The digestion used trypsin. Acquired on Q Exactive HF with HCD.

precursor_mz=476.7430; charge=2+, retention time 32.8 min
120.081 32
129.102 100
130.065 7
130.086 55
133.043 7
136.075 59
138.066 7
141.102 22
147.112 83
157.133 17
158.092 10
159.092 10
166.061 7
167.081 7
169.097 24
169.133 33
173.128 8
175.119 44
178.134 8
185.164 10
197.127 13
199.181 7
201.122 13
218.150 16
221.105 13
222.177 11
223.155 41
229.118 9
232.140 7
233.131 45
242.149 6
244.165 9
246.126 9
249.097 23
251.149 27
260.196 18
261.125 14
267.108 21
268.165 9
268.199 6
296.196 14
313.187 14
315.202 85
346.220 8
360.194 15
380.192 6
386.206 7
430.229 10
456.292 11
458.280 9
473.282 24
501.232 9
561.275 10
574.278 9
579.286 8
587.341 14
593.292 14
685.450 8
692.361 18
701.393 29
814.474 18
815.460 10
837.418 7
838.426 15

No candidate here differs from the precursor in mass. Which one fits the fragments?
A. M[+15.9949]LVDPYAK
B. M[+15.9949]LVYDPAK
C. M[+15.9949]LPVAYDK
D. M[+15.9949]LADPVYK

(B)
b and y ions that find a matching peak: 6 for A, 8 for B, 3 for C and 3 for D.

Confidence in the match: confident
Fragment matches: y_1+ (147.112); y_2+ (218.150); y_3+ (315.202); y_4+ (430.229); y_5+ (593.292); y_6+ (692.361); b_2+ (261.125); b_3+ (360.194); y_1-H2O+ (129.102); y_1-NH3+ (130.086); y_2-NH3+ (201.122); b_2-CH4SO+ (197.127); b_3-CH4SO+ (296.196); a_2+ (233.131); imm. Y (136.075)